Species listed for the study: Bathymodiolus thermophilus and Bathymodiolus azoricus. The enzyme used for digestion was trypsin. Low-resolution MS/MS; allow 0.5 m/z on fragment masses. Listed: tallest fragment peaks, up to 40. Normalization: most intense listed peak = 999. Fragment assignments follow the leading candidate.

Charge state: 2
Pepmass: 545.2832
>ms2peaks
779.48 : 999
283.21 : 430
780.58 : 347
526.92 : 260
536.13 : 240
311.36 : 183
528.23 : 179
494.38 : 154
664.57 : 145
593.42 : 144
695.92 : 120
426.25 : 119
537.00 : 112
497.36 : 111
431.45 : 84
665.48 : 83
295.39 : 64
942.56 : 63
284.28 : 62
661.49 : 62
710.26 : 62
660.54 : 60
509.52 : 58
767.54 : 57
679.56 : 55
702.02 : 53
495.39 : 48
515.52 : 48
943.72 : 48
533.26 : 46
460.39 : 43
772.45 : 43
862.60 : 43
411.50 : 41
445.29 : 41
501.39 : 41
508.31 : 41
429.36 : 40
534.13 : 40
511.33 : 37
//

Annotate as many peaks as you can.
{"283.21": "a2", "311.36": "b2", "426.25": "b3", "494.38": "y4", "495.39": "y4 isotope", "497.36": "b4", "536.13": "prec-H2O++", "593.42": "y5", "664.57": "y6", "665.48": "y6 isotope", "779.48": "y7", "780.58": "y7 isotope", "942.56": "y8", "943.72": "y8 isotope"}

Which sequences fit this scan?
FYDAVSLFK (prob. 0.99)

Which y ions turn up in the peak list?
y4, y5, y6, y7 and y8.

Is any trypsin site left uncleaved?
Missed sites: 0.

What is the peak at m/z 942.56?
m/z 942.56 is assigned as y8, that is, the last 8 residues (YDAVSLFK), charge 1+.